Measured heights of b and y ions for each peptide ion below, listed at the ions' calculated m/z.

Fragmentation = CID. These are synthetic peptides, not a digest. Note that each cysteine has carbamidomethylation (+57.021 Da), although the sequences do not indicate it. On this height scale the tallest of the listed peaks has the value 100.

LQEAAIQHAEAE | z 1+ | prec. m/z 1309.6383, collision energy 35
419.177 1 y4
442.230 1 b4
513.267 3 b5
556.236 12 y5
626.351 4 b6
684.295 7 y6
754.409 5 b7
797.379 6 y7
868.416 6 y8
891.468 36 b8
939.453 10 y9
962.505 55 b9
1068.496 9 y10
1091.548 74 b10
1162.585 100 b11
1196.554 1 y11

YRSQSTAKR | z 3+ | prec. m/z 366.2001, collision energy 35
152.111 2 y2(2+)
175.119 56 y1
187.629 23 y3(2+)
204.106 11 b3(2+)
238.153 21 y4(2+)
268.135 36 b4(2+)
281.669 36 y5(2+)
303.214 92 y2
311.651 30 b5(2+)
320.172 49 b2
345.698 85 y6(2+)
362.175 1 b6(2+)
374.251 100 y3
389.214 44 y7(2+)
397.693 21 b7(2+)
407.204 15 b3
467.265 30 y8(2+)
475.299 84 y4
535.262 54 b4
562.331 36 y5
622.294 16 b5
690.389 1 y6
723.342 5 b6
777.421 3 y7
794.379 4 b7

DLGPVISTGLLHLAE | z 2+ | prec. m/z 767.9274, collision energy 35
219.098 1 y2
229.118 1 b2
286.140 1 b3
332.182 3 y3
383.193 1 b4
427.243 1 y8(2+)
469.241 12 y4
482.261 15 b5
527.301 1 y10(2+)
576.835 1 y11(2+)
582.325 9 y5
595.345 36 b6
602.340 9 b12(2+)
625.361 35 y12(2+)
653.872 64 y13(2+)
658.882 13 b13(2+)
682.377 7 b7
694.401 56 b14(2+)
695.409 9 y6
710.414 4 y14(2+)
752.430 22 y7
783.425 4 b8
840.446 4 b9
853.478 20 y8
940.510 100 y9
953.530 5 b10
1053.594 38 y10
1066.614 8 b11
1152.662 3 y11
1203.673 7 b12
1249.715 6 y12
1306.737 9 y13
1316.757 5 b13
1387.794 2 b14

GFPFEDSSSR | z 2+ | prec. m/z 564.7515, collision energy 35
175.119 1 y1
205.097 1 b2
262.151 1 y2
276.125 1 y5(2+)
302.150 1 b3
340.646 1 y6(2+)
349.183 1 y3
414.180 1 y7(2+)
436.215 1 y4
449.218 1 b4
462.707 100 y8(2+)
536.241 1 y9(2+)
551.242 2 y5
578.261 1 b5
680.285 2 y6
693.288 1 b6
780.320 1 b7
827.353 2 y7
867.352 1 b8
924.406 7 y8
954.384 1 b9

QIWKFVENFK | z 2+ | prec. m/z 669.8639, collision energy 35
242.150 7 b2
294.181 10 y2
318.671 1 y5(2+)
352.200 1 b5(2+)
392.205 1 y6(2+)
401.734 1 b6(2+)
408.224 40 y3
428.229 8 b3
456.253 6 y7(2+)
466.255 1 b7(2+)
523.277 2 b8(2+)
537.267 25 y4
549.293 38 y8(2+)
556.324 11 b4
596.811 6 b9(2+)
605.835 5 y9(2+)
636.335 39 y5
703.393 2 b5
783.404 100 y6
802.461 6 b6
911.499 36 y7
931.504 16 b7
1045.547 3 b8
1097.578 72 y8
1192.615 7 b9
1210.662 3 y9

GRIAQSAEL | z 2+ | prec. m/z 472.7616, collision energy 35
132.102 1 y1
214.130 2 b2
261.145 12 y2
307.174 1 b6(2+)
327.214 2 b3
332.182 3 y3
342.693 8 b7(2+)
398.251 22 b4
407.214 100 b8(2+)
419.214 14 y4
526.310 24 b5
547.272 4 y5
613.342 7 b6
618.309 1 y6
684.379 46 b7
731.393 2 y7
813.421 53 b8
887.495 1 y8